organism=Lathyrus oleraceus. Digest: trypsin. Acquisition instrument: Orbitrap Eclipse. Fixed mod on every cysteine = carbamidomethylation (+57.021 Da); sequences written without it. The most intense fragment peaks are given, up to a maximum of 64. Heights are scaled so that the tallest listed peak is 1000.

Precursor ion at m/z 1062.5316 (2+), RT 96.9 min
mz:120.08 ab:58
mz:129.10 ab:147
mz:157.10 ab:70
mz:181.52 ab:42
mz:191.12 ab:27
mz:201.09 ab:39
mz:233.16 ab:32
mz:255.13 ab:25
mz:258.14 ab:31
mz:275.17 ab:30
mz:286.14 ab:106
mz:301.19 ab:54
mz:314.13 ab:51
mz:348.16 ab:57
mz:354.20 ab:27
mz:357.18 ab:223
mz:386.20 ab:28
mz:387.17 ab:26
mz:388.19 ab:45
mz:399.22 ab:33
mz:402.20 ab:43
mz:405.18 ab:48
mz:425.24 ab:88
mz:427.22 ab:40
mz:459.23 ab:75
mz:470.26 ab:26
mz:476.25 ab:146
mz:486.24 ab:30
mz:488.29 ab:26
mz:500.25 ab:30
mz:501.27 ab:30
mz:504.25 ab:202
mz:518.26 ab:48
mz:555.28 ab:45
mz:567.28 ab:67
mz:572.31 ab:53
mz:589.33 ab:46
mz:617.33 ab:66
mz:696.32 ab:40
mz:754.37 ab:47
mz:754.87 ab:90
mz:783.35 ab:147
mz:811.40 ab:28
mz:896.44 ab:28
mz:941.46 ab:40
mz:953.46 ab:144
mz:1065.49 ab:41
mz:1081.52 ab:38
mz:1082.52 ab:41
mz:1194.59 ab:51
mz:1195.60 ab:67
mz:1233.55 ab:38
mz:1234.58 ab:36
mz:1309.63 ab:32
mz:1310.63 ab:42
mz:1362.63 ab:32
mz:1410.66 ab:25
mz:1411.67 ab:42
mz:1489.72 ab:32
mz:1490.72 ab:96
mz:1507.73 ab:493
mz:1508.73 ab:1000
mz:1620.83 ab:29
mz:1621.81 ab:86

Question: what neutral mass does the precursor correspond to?
2123.049 Da, from (m/z − 1.00728) × 2.

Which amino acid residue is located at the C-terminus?
Lysine, i.e. K.

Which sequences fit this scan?
GVEAFIPTDLQGLSEYEQK
Estimated confidence: near certain

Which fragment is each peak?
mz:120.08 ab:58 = immonium F
mz:129.10 ab:147 = a2+
mz:157.10 ab:70 = b2+
mz:181.52 ab:42 = unassigned
mz:191.12 ab:27 = unassigned
mz:201.09 ab:39 = int(EA)
mz:233.16 ab:32 = unassigned
mz:255.13 ab:25 = unassigned
mz:258.14 ab:31 = a3+
mz:275.17 ab:30 = y2+
mz:286.14 ab:106 = b3+
mz:301.19 ab:54 = unassigned
mz:314.13 ab:51 = int(PTD)
mz:348.16 ab:57 = int(EAF)
mz:354.20 ab:27 = unassigned
mz:357.18 ab:223 = b4+
mz:386.20 ab:28 = y3-H2O+
mz:387.17 ab:26 = unassigned
mz:388.19 ab:45 = unassigned
mz:399.22 ab:33 = unassigned
mz:402.20 ab:43 = unassigned
mz:405.18 ab:48 = unassigned
mz:425.24 ab:88 = unassigned
mz:427.22 ab:40 = int(IPTD)
mz:459.23 ab:75 = unassigned
mz:470.26 ab:26 = unassigned
mz:476.25 ab:146 = a5+
mz:486.24 ab:30 = b5-H2O+
mz:488.29 ab:26 = unassigned
mz:500.25 ab:30 = unassigned
mz:501.27 ab:30 = unassigned
mz:504.25 ab:202 = b5+
mz:518.26 ab:48 = unassigned
mz:555.28 ab:45 = int(PTDLQ)
mz:567.28 ab:67 = y4+
mz:572.31 ab:53 = unassigned
mz:589.33 ab:46 = a6+
mz:617.33 ab:66 = b6+
mz:696.32 ab:40 = y5+
mz:754.37 ab:47 = y13++
mz:754.87 ab:90 = unassigned
mz:783.35 ab:147 = y6+
mz:811.40 ab:28 = unassigned
mz:896.44 ab:28 = y7+
mz:941.46 ab:40 = unassigned
mz:953.46 ab:144 = y8+
mz:1065.49 ab:41 = unassigned
mz:1081.52 ab:38 = y9+
mz:1082.52 ab:41 = y9+ isotope
mz:1194.59 ab:51 = y10+
mz:1195.60 ab:67 = y10+ isotope
mz:1233.55 ab:38 = unassigned
mz:1234.58 ab:36 = unassigned
mz:1309.63 ab:32 = y11+
mz:1310.63 ab:42 = y11+ isotope
mz:1362.63 ab:32 = unassigned
mz:1410.66 ab:25 = y12+
mz:1411.67 ab:42 = y12+ isotope
mz:1489.72 ab:32 = y13-H2O+
mz:1490.72 ab:96 = unassigned
mz:1507.73 ab:493 = y13+
mz:1508.73 ab:1000 = unassigned
mz:1620.83 ab:29 = y14+
mz:1621.81 ab:86 = unassigned

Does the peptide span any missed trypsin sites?
The peptide contains none.

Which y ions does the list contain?
y2, y4, y5, y6, y7, y8, y9, y10, y11, y12, y13 and y14.